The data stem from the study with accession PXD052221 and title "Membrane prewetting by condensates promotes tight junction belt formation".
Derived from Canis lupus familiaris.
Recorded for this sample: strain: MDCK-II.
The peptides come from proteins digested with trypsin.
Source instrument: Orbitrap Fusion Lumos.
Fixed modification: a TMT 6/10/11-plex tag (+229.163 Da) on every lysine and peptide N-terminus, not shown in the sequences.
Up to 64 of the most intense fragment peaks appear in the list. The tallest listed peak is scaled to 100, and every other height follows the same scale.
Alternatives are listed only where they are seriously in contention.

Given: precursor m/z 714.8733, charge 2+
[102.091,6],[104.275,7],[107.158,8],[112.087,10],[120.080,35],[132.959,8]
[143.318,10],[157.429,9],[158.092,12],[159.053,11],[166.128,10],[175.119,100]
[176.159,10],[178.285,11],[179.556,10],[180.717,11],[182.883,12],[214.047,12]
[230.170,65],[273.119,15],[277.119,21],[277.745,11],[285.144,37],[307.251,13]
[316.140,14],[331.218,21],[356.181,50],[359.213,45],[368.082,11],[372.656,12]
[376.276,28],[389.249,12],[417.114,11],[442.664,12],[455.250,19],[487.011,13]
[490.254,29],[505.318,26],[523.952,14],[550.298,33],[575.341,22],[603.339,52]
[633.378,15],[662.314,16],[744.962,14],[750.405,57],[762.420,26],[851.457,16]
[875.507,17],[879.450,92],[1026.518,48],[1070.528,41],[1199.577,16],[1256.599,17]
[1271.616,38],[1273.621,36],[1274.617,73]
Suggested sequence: EMLFEFIDR, high
Mods: only the fixed ones | Formula: C63[13C]4H102N13[15N]O18S | Calculated monoisotopic mass: 1427.7322 Da | Share of listed intensity explained: 52% | Backbone bonds with an ion: 7 of 8 | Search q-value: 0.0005 | Neutral mass: 1427.732 Da
Explained peaks: 112.09 -> immonium R-17, 120.08 -> immonium F, 158.09 -> y1-17, 175.12 -> y1, 230.17 -> intact tag, 273.12 -> y2-17, 277.12 -> int. FE, 331.22 -> a1, 359.21 -> b1, 490.25 -> b2, 550.30 -> y4, 575.34 -> a3, 603.34 -> b3, 662.31 -> y5-17, 750.41 -> b4, 851.46 -> a5, 879.45 -> b5, 1026.52 -> b6, 1070.53 -> y8